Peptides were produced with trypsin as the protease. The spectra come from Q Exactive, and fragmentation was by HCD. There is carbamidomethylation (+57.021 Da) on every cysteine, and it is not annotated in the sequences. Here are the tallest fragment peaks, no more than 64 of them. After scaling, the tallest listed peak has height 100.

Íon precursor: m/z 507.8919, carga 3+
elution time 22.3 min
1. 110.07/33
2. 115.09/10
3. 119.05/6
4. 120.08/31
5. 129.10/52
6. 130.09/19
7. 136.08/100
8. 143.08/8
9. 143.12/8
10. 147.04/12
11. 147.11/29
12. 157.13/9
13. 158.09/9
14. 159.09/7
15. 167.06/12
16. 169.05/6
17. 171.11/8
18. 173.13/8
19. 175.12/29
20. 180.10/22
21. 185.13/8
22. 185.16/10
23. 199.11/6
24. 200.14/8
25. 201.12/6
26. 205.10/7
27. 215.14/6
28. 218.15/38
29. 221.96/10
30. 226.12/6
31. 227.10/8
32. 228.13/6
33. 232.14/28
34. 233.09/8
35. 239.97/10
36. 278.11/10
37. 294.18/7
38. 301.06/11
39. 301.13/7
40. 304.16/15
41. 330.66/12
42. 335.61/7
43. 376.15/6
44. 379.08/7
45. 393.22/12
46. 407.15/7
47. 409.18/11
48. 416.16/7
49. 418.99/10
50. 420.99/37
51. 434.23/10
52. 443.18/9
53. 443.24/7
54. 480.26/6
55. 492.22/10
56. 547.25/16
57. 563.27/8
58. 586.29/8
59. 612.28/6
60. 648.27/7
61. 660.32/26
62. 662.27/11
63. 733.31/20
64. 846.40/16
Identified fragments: y1 175.12; y2 232.14; y5 547.25; y6 662.27; y7 733.31; y8 846.40; b3 376.15; y1-NH3 158.09; b5-CH4SO 612.28; internal-DYH 416.16; H immonium 110.07; Y immonium 136.08
Leading candidate: LM(ox)DYHLADAEDGR
Probability correct: 99%
Modifications: oxidation on M2